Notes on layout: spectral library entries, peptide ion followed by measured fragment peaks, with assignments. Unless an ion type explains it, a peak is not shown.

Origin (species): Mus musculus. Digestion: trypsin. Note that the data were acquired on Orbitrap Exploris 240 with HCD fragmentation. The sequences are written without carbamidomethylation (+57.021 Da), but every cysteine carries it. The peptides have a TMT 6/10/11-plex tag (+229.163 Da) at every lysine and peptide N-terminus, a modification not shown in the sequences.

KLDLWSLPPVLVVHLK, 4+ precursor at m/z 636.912
1. (110.071; 0.791) (Imm-H)
2. (159.091; 0.571) (Imm-W)
3. (230.170; 0.585) (whole tag)
4. (294.181; 0.325) (int. PPV)
5. (313.713; 0.118) (y3^2)
6. (376.275; 0.926) (y1)
7. (407.265; 0.332) (int. LPPV)
8. (408.273; 0.368) (b3^2)
9. (464.815; 0.105) (b4^2)
10. (489.359; 0.738) (y2)
11. (506.331; 0.126) (int. PPVLV)
12. (557.851; 0.127) (b5^2)
13. (592.365; 0.299) (b6-H2O^2)
14. (601.370; 0.648) (b6^2)
15. (626.417; 0.597) (y3)
16. (648.906; 0.282) (b7-H2O^2)
17. (649.411; 0.359) (b7-H2O^2 isotope)
18. (657.912; 1.000) (b7^2)
19. (706.437; 0.125) (b8^2)
20. (725.486; 0.235) (y4)
21. (824.556; 0.142) (y5)
22. (861.038; 0.081) (b11^2)
23. (1201.735; 0.107) (b6)
24. (1286.817; 0.102) (a7)
25. (1314.816; 0.285) (b7)
Estimated probability: 99%

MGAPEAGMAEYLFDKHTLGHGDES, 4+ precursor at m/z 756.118
1. (110.071; 0.431) (Imm-H)
2. (120.081; 1.000) (Imm-F)
3. (136.076; 0.188) (Imm-Y)
4. (230.170; 0.413) (whole tag)
5. (364.150; 0.047) (int. AEY)
6. (418.232; 0.057) (b2)
7. (461.274; 0.063) (a3)
8. (489.270; 0.533) (b3)
9. (544.200; 0.067) (y5)
10. (601.221; 0.089) (y6)
11. (655.338; 0.082) (y10^2)
12. (687.369; 0.055) (a5)
13. (714.304; 0.045) (y7)
14. (715.364; 0.394) (b5)
15. (786.395; 0.125) (b6)
16. (842.925; 0.060) (y13^2)
17. (843.424; 0.521) (b7)
18. (924.457; 0.054) (y14^2)
19. (974.463; 0.079) (b8)
20. (988.982; 0.043) (y15^2)
21. (989.486; 0.057) (y15^2 isotope)
22. (1024.498; 0.070) (y16^2)
23. (1118.530; 0.041) (y18^2)
24. (1174.539; 0.039) (b10)
Estimated probability: 99%